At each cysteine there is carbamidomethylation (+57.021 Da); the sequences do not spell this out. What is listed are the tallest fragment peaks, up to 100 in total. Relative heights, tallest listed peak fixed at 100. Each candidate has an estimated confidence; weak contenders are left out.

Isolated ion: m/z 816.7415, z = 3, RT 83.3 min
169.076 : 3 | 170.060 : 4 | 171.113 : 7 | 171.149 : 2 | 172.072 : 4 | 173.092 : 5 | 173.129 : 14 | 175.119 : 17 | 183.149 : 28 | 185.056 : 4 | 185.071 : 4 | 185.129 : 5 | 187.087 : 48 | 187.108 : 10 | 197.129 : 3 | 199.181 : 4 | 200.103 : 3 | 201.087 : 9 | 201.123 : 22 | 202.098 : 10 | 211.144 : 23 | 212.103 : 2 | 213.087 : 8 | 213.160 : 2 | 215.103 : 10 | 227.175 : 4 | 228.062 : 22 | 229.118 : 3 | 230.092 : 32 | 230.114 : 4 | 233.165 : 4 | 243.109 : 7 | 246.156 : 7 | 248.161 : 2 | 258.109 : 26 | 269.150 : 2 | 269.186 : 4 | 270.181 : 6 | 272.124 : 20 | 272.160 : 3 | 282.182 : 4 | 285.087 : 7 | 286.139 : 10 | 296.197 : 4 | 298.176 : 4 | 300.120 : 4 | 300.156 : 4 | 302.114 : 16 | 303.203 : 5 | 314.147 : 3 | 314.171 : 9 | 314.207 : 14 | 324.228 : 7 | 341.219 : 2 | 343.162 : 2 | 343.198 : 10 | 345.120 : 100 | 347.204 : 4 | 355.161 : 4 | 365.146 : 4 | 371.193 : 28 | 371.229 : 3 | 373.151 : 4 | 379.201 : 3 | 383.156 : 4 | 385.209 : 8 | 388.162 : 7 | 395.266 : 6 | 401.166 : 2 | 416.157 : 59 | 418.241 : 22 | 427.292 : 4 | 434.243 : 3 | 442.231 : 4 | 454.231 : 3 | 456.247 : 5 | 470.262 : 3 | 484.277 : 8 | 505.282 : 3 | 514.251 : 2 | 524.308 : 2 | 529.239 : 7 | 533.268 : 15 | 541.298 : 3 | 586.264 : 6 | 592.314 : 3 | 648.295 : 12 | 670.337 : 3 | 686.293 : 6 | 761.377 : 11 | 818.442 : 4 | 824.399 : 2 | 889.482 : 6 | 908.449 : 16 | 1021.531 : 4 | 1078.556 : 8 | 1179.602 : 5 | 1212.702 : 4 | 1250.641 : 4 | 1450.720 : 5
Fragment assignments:
- y1+, 175.119
- y2+, 246.156
- y3+, 347.204
- y4+, 418.241
- y5+, 533.268
- y6+, 648.295
- y7+, 761.377
- y8+, 908.449
- y9+, 1021.531
- y10+, 1078.556
- y11+, 1179.602
- y12+, 1250.641
- y14+, 1450.720
- b1+, 230.092
- b2+, 345.120
- b3+, 416.157
- b4+, 529.239
- b5+, 586.264
- a1+, 202.098
- a3+, 388.162
- int(ATG-H2O), 212.103
- int(ATG), 230.114
- int(IGV), 270.181
- int(GVD), 272.124
- int(TGL), 272.160
- int(DAI), 300.156
- int(VDV), 314.171
- int(AIGV), 341.219
- int(ATGL), 343.198
- int(GVDV), 371.193
- int(IGVD), 385.209
Match: [Carbamyl]-WDAIGVDVVAEATGLFLDDATAR
Certainty: 85%
Formula: C108H166N28O37
Precursor mass error: +2.4 ppm
Bonds covered: 18 of 22
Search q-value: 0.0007
Neutral mass: 2447.203 Da
Stretches of unproven order: V6-V9, A10-E11

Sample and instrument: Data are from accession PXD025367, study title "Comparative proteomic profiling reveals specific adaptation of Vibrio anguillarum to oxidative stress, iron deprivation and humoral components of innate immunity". The sample was obtained from Vibrio anguillarum. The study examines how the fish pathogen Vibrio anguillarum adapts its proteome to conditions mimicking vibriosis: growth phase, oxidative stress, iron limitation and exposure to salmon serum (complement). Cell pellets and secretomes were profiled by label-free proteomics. Peptides were generated by digestion with trypsin. Fragmentation by HCD; spectra measured on Q Exactive.